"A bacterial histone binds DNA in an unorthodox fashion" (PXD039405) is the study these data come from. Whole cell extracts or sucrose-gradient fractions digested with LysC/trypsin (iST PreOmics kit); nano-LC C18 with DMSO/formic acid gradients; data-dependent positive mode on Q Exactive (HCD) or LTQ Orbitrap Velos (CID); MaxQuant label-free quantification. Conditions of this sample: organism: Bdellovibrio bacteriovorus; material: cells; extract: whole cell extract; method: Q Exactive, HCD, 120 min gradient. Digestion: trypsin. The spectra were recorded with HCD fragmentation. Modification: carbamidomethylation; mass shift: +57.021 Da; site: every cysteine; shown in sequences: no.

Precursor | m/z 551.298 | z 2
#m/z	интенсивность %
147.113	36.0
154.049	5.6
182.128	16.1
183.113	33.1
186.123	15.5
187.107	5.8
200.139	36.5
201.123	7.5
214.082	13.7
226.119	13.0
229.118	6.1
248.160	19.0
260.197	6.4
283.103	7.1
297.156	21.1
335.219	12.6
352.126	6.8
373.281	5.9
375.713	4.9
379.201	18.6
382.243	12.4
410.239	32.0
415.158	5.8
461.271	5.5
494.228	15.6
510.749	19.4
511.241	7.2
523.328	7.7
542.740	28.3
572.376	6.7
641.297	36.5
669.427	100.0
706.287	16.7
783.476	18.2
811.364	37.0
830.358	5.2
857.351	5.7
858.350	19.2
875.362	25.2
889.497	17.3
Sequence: GSSSNPGAALLK
Probability: 0.99
PTMs: none | Chemical formula: C46H80N14O17 | Monoisotopic mass: 1100.5826 Da | Intensity explained: 38% | Backbone bonds with an ion: 6 of 11 | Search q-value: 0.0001 | Observed mass: 1100.581 Da | Order taken from the database: G1-S4, G7-A9
Ion assignments: 669.427 (y7); 147.113 (y1); 410.239 (PGAAL internal); 297.156 (PGAA internal); 783.476 (y8); 214.082 (b3-H2O); 226.119 (PGA internal); 335.219 (y7²⁺); 572.376 (y6); 260.197 (y2); 373.281 (y3); 415.158 (b5-H2O)